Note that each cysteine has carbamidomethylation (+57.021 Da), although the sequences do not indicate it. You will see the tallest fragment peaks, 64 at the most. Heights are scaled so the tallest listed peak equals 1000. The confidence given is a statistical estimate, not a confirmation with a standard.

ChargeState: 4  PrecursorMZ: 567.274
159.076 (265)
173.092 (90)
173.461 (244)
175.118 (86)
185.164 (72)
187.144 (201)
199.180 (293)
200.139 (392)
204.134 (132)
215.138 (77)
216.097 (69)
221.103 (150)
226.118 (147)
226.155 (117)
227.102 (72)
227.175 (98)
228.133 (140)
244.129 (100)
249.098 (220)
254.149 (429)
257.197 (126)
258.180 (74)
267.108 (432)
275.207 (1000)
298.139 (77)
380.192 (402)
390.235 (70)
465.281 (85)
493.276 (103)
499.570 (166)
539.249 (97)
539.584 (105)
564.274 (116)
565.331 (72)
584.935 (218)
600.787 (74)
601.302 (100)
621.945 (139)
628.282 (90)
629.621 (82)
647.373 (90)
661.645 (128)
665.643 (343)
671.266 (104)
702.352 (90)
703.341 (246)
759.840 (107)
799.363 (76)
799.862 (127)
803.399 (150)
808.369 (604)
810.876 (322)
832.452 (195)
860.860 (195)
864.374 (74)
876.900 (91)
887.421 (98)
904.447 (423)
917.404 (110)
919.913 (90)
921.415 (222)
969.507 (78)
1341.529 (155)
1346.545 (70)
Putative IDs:
1. GTIIEHPCQTCHGQGTVDKK (high)
PTMs: only the fixed ones
Formula: C93H152N30O32S2
Explained intensity: 43%
Cleavages seen: 10 of 19
Precursor neutral mass: 2265.067 Da
Peak identities: 159.08 (b2+), 254.15 (b3-H2O+), 257.20 (y2-H2O+), 258.18 (y2-NH3+), 275.21 (y2+), 380.19 (internal-IEH), 390.24 (y3+), 493.28 (internal-IIEH), 539.25 (y14+++), 539.58 (y14+++ M+1), 584.94 (y15+++), 647.37 (y6+), 665.64 (y17+++), 703.34 (y18+++), 759.84 (y13++), 799.36 (y14-H2O++), 799.86 (y14-NH3++), 808.37 (y14++), 832.45 (y8+), 876.90 (y15++), 969.51 (y9+)

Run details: Mouse cecal microbial communities were incubated anaerobically in diluted medium with inulin, either unlabeled or uniformly 13C-labeled, to trace substrate assimilation into proteins by proteomic stable isotope probing. Samples were taken over a 24-hour time course (0–24 h) with biological replicates and analysed by label-free metaproteomics. Digestion was done with trypsin. For these measurements the instrument was Orbitrap Fusion and fragmentation was done by HCD.